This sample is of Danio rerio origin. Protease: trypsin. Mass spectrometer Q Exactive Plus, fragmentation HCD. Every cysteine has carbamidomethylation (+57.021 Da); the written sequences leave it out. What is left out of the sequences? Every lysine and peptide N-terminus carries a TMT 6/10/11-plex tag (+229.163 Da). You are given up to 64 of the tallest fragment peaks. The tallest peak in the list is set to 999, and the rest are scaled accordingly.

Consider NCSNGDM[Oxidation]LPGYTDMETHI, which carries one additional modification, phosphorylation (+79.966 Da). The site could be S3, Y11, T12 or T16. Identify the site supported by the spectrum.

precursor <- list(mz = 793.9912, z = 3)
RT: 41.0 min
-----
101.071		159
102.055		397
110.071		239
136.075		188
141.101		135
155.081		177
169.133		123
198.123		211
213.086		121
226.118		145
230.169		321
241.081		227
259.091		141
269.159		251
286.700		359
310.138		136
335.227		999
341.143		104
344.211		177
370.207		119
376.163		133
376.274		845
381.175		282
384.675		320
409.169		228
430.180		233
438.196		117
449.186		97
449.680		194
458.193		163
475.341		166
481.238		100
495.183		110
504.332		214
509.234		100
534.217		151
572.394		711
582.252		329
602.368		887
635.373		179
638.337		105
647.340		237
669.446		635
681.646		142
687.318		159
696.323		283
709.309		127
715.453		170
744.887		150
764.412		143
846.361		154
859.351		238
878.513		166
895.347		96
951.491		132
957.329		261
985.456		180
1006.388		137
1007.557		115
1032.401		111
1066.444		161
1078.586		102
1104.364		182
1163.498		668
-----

Agreement with y10^2 at 582.252, b6 at 957.329 and y10 at 1163.498 is found for S3 but not for Y11. The observation of y10^2 at 582.252, b6 at 957.329 and y10 at 1163.498 is consistent with S3 and inconsistent with T12. The ions y10^2 at 582.252, b6 at 957.329 and y10 at 1163.498 fit S3 and not T16. The peptide is NCS[Phospho]NGDM[Oxidation]LPGYTDMETHI; the site is S3.

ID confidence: secure, 99%
Fragment annotation: 102.055 (immonium E); 110.071 (immonium H); 136.075 (immonium Y); 230.169 (intact tag); 269.159 (y2); 344.211 (b1); 370.207 (y3); 481.238 (y4-18); 534.217 (int PGYTD); 582.252 (y10^2); 846.361 (y7); 859.351 (b6-98); 957.329 (b6); 1006.388 (b7-98); 1066.444 (y9); 1104.364 (b7); 1163.498 (y10)